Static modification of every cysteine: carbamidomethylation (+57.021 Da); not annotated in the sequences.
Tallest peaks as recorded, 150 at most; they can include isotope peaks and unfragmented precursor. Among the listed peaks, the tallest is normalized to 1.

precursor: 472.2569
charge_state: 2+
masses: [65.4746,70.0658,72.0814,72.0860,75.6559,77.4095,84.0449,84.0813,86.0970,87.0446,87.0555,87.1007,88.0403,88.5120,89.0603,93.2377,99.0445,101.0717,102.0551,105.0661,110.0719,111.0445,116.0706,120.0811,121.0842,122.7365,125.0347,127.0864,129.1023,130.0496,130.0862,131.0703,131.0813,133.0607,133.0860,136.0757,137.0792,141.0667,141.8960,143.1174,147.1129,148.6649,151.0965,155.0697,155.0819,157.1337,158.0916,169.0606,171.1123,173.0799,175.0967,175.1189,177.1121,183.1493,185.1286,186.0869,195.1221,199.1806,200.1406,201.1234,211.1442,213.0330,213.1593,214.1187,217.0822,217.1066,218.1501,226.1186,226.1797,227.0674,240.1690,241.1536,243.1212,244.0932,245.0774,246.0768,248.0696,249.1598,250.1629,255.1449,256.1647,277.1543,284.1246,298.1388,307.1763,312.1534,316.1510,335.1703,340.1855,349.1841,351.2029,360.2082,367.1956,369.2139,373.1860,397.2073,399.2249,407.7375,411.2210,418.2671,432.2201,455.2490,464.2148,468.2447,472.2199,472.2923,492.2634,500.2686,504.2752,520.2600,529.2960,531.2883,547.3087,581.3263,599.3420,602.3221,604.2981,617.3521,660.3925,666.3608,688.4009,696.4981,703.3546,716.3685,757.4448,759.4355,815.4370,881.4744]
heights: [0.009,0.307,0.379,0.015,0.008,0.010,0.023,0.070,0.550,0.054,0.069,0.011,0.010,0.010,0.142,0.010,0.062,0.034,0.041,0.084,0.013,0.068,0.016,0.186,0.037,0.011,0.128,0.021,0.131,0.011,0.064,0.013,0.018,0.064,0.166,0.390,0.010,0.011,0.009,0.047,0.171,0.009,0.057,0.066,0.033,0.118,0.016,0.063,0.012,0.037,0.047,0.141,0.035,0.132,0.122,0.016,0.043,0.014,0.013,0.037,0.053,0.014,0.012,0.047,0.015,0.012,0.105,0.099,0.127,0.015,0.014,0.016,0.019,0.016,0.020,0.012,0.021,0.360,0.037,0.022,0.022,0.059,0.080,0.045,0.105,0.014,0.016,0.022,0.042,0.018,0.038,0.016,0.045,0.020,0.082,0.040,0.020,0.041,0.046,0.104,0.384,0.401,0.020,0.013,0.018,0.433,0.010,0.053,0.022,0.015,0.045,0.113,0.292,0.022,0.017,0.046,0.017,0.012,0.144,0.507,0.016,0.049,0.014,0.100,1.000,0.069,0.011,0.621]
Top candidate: [Formyl]-TGPIESLAK (confidence 0.80); or T[Formyl]GPIESLAK (confidence 0.05)
The peaks do not settle the modification site.
Precursor neutral mass: 942.499 Da
What each peak is (top candidate): 147.1129 y(1) +K; 218.1501 y(2) +A; 418.2671 y(4) +SL; 547.3087 y(5) +E; 660.3925 y(6) +I; 757.4448 y(7) +P; 407.7375 y(8)++ +G; 130.0496 b(1) +[Formyl]-T; 284.1246 b(3) +GP; 397.2073 b(4) +I; 129.1023 y(1)-H2O; 130.0862 y(1)-NH3; 200.1406 y(2)-H2O; 201.1234 y(2)-NH3; 529.2960 y(5)-H2O; 399.2249 y(8)-NH3++; 169.0606 b(2)-H2O; 102.0551 a(1); 369.2139 a(4); 340.1855 internal PIE; 70.0658 immonium P; 84.0449 immonium E-H2O; 84.0813 immonium K-NH3; 86.0970 immonium L/I; 87.1007 immonium L/I 13C

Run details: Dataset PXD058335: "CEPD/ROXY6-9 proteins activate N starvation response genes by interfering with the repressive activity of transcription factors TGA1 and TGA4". This one is from Arabidopsis thaliana. The protease used was trypsin. Tandem mass spectra were obtained on Q Exactive HF. Fragment m/z values are singly charged equivalents where a charge could be assigned, and as recorded otherwise.